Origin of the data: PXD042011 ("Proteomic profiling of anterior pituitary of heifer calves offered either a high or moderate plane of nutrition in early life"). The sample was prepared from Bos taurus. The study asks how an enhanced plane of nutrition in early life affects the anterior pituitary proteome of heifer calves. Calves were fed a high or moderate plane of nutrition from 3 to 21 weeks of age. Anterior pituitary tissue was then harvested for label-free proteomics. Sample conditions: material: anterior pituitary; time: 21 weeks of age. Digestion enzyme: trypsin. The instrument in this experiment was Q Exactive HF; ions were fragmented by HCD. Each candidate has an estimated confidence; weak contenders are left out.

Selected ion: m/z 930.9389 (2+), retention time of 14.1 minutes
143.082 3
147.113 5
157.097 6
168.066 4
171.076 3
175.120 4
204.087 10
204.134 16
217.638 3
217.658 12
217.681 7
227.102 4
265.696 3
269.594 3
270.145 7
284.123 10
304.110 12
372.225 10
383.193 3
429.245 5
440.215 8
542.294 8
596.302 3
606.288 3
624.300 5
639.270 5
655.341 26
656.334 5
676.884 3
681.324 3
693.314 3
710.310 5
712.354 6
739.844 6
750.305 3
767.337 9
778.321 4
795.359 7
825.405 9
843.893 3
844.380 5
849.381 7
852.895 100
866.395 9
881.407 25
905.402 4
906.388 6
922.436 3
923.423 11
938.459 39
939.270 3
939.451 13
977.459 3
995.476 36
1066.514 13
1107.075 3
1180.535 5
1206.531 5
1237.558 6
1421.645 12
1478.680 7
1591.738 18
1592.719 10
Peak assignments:
- int(GP[+15.9949]-CO), 143.08
- y1, 147.11
- b2, 157.10
- int(GP[+15.9949]), 171.08
- y2, 204.13
- int(P[+15.9949]P[+15.9949]), 227.10
- b3, 270.15
- int(GP[+15.9949]P[+15.9949]), 284.12
- y4, 372.23
- b4, 383.19
- y5, 429.25
- b5, 440.22
- y6, 542.29
- a7, 596.30
- b7-H2O, 606.29
- b7, 624.30
- y7, 655.34
- b8, 681.32
- y8, 712.35
- y17^2, 739.84
- b9, 795.36
- y9, 825.41
- y19-H2O^2, 843.89
- y19-NH3^2, 844.38
- b10-NH3, 849.38
- y19^2, 852.90
- b10, 866.40
- y20^2, 881.41
- b11-H2O, 905.40
- b11-NH3, 906.39
- precursor-NH3^2, 922.44
- b11, 923.42
- y10, 938.46
- y11, 995.48
- y12, 1066.51
- b14, 1206.53
- y14, 1237.56
- y16, 1421.65
- y17, 1478.68
- y18, 1591.74
Peptide call: VGP[+15.9949]P[+15.9949]GPSGNAGP[+15.9949]P[+15.9949]GP[+15.9949]P[+15.9949]GPAGK (confidence 90%)
Theoretical neutral mass: 1859.8650 Da
Error: -0.9 ppm
Matched intensity: 78%
Cleavages seen: 18 of 20
Protein: Collagen alpha-1(I) chain (COL1A1, P02453)
Residues: 882-902
Protein's organism: Bos taurus
Observed mass: 1859.863 Da
Order not shown by the fragments: P6-S7, P18-A19